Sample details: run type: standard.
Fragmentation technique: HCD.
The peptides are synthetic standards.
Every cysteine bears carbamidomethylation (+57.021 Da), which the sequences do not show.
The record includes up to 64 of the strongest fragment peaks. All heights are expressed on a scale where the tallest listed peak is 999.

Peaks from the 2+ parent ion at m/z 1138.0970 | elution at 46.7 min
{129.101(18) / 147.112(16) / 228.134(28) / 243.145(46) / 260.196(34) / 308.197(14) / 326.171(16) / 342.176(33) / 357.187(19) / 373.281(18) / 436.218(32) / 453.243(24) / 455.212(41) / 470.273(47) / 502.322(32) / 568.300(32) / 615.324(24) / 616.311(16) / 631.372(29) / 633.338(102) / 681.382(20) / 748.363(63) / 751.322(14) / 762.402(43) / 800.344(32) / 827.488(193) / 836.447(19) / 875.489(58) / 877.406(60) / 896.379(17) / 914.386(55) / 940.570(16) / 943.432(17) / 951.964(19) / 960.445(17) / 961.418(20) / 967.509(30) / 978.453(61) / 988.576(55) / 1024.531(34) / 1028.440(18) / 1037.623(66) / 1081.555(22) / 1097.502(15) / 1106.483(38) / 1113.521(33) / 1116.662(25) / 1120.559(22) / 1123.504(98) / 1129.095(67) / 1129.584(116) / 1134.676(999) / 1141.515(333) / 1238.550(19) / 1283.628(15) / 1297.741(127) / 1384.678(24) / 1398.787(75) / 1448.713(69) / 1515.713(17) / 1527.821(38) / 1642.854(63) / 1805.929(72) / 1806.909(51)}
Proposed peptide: INNKYDETYPPLPVEEIIK - 99%
Mods: none
Formula: C105H163N23O33
Calculated mass: 2274.1784 Da
Cleavages seen: 17 of 18
Order not shown by the fragments: P13-V14
Fragment annotation: y1-H2O = 129.10 | y1 = 147.11 | b2 = 228.13 | int(NK) = 243.15 | y2 = 260.20 | int(PPL) = 308.20 | int(PVE) = 326.17 | b3 = 342.18 | int(NNK) = 357.19 | y3 = 373.28 | b4-NH3 = 453.24 | int(PVEE) = 455.21 | b4 = 470.27 | y4 = 502.32 | int(PVEEI) = 568.30 | b5-H2O = 615.32 | b5-NH3 = 616.31 | y5 = 631.37 | b5 = 633.34 | int(PVEEII) = 681.38 | b6 = 748.36 | y7 = 827.49 | b7 = 877.41 | y8 = 940.57 | b16^2 = 951.96 | b8-H2O = 960.45 | b8-NH3 = 961.42 | y16^2 = 967.51 | b8 = 978.45 | y17^2 = 1024.53 | y9 = 1037.62 | y18^2 = 1081.56 | a9 = 1113.52 | y10-H2O = 1116.66 | b9-H2O = 1123.50 | parent-H2O^2 = 1129.10 | parent-NH3^2 = 1129.58 | y10 = 1134.68 | b9 = 1141.52 | y11 = 1297.74 | y12 = 1398.79 | b12 = 1448.71 | y13 = 1527.82 | y14 = 1642.85 | y15 = 1805.93